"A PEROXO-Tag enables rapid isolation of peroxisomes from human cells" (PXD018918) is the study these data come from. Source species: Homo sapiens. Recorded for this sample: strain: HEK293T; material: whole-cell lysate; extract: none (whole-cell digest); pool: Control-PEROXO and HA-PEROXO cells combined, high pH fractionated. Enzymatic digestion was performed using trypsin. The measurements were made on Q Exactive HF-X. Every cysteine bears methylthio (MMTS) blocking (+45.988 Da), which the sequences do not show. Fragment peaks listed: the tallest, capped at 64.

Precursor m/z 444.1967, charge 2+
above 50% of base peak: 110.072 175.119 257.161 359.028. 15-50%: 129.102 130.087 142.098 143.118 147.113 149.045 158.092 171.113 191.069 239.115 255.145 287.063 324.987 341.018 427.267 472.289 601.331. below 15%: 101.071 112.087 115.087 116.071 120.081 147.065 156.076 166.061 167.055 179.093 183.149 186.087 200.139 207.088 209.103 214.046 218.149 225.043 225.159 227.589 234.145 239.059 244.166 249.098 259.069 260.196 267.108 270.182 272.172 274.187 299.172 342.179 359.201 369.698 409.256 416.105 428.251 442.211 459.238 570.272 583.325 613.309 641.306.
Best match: CHELSPR 0.99
Modifications: only the fixed ones
Chemical formula: C35H58N12O11S2
Calculated mass: 886.3789 Da
Precursor mass error: -0.1 ppm
Matched intensity: 37%
Precursor neutral mass: 886.379 Da
Order taken from the database: none
Assignments: 110.072 is imm H; 112.087 is imm R-NH3; 158.092 is y1-NH3; 175.119 is y1; 255.145 is y2-NH3; 259.069 is a2; 272.172 is y2; 287.063 is b2; 342.179 is y3-NH3; 359.201 is y3; 369.698 is y6++; 416.105 is b3; 472.289 is y4; 583.325 is y5-H2O; 601.331 is y5